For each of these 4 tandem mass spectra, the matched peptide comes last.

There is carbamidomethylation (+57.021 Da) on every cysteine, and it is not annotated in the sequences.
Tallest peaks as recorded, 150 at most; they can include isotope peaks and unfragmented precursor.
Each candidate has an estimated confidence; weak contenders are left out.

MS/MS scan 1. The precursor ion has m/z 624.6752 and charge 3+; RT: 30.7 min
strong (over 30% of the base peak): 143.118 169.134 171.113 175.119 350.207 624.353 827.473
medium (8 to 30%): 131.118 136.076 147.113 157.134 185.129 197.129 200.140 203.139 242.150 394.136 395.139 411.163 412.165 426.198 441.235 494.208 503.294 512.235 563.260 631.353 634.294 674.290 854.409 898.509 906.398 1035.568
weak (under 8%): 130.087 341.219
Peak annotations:
y1 +R: 175.119
y4 +TIN: 503.294
y5 +Q: 631.353
y7 +PV: 827.473
y8 +A: 898.509
y9 +H: 1035.568
b2 +VA: 171.113
a2: 143.118
internal PVND: 426.198
internal PVNDH: 563.260
internal PVNDHA: 634.294
Putative IDs:
#1 VAIQPVNDHAPVQTINR, probability 90%
Elemental formula: C81H134N26O25
Mass error: +1.3 ppm
Protein's organism: Equus caballus

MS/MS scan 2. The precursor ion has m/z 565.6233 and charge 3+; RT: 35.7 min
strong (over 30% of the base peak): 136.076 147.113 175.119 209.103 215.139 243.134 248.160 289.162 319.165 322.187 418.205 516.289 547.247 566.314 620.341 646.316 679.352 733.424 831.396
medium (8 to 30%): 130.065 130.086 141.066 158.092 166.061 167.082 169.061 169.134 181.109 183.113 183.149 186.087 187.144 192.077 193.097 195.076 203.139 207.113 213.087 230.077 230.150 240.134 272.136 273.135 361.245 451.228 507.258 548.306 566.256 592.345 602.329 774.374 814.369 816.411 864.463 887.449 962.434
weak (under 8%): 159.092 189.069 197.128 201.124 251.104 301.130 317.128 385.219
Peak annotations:
y1 +R: 175.119
y2 +N: 289.162
y3 +E: 418.205
y4 +E: 547.247
y5 +V: 646.316
y6 +Q: 774.374
y7 +G: 831.396
y8 +M: 962.434
b5: 507.258
b6 +L: 620.341
b7 +L: 733.424
b8 +M: 864.463
y1-NH3: 158.092
y2-NH3: 272.136
y7-NH3: 814.369
b3-NH3: 240.134
b6-H2O: 602.329
a6: 592.345
internal GQ: 186.087
internal MG: 189.069
internal SY: 251.104
internal MGQ: 317.128
immonium Y: 136.076
Putative IDs:
#1 KGASYLLMGQVEENR, probability 99%
Elemental formula: C72H119N21O24S
Mass error: +1.4 ppm
Protein's organism: Equus caballus

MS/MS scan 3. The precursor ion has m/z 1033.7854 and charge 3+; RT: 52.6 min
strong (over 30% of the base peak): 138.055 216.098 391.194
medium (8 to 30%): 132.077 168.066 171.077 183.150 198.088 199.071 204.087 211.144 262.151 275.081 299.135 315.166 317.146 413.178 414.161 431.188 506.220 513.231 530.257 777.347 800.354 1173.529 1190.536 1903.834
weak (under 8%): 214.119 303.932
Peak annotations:
y3 +SRE: 391.194
y4 +D: 506.220
y6 +RD: 777.347
y10: 1190.536
b2 +TN: 216.098
b3 +T: 317.146
b4 +N: 431.188
b5 +V: 530.257
b2-H2O: 198.088
b2-NH3: 199.071
b3-H2O: 299.135
b4-H2O: 413.178
b4-NH3: 414.161
b5-NH3: 513.231
internal PI-CO: 183.150
internal PI: 211.144
internal NV: 214.119
internal TNV: 315.166
Putative IDs:
#1 TNTNVTCPIECFM(ox)PLDVQADRDDSRE, probability 90%
Elemental formula: C125H199N37O49S3
Mass error: -1.2 ppm
Protein's organism: Equus caballus

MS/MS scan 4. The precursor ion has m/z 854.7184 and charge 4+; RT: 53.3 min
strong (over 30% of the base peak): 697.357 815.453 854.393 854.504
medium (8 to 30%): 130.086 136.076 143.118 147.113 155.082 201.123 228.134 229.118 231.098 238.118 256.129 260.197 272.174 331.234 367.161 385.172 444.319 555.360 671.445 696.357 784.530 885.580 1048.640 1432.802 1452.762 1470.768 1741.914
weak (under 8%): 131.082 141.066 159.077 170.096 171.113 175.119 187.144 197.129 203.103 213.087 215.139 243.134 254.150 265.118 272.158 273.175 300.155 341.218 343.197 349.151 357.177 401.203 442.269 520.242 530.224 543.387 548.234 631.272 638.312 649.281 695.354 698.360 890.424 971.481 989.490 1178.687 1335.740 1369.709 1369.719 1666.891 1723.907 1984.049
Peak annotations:
y1 +K: 147.113
y2 +I: 260.197
y3 +A: 331.234
y4 +I: 444.319
y5 +V: 543.387
y6 +Q: 671.445
y7 +I: 784.530
y8 +T: 885.580
y9 +Y: 1048.640
y12 +GTE: 1335.740
y13 +P: 1432.802
b2 +EV: 229.118
b7: 815.453
b13: 1369.719
b14 +T: 1470.768
b17 +ITG: 1741.914
b19 +LE: 1984.049
y1-NH3: 130.086
b14-H2O: 1452.762
b16-H2O: 1666.891
b17-H2O: 1723.907
a2: 201.123
internal TG-CO: 131.082
internal TG-H2O: 141.066
internal GL-CO: 143.118
internal PG: 155.082
internal TG: 159.077
internal GL: 171.113
internal TI-CO: 187.144
internal VP: 197.129
internal TE-CO: 203.103
internal TE-H2O: 213.087
internal TI: 215.139
internal QV: 228.134
internal TE: 231.098
internal PGT-H2O: 238.118
internal LE: 243.134
internal PGV: 254.150
internal PGT: 256.129
internal YT: 265.118
internal ITG: 272.158
internal GLE: 300.155
internal IQV: 341.218
internal TIQ: 343.197
internal EPGT: 385.172
internal VTEA: 401.203
internal TIQV: 442.269
internal PGTEY: 548.234
internal PGTEYT: 649.281
immonium Y: 136.076
Putative IDs:
#1 EVVPRPHPGVTEATITGLEPGTEYTIQVIAIK, probability 99%
Elemental formula: C154H251N39O48
Mass error: +1.4 ppm
Protein's organism: Equus caballus

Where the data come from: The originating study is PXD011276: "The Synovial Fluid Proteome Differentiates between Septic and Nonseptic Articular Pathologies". The biological material was derived from Equus caballus. Synovial fluid treated with hyaluronidase, low-abundance proteins enriched with ProteoMiner beads, on-bead trypsin digestion with RapiGest; nano-LC C18 2 h gradient, Q Exactive HF positive DDA top12 HCD; Progenesis QI label-free quantification. The enzyme used for digestion was trypsin.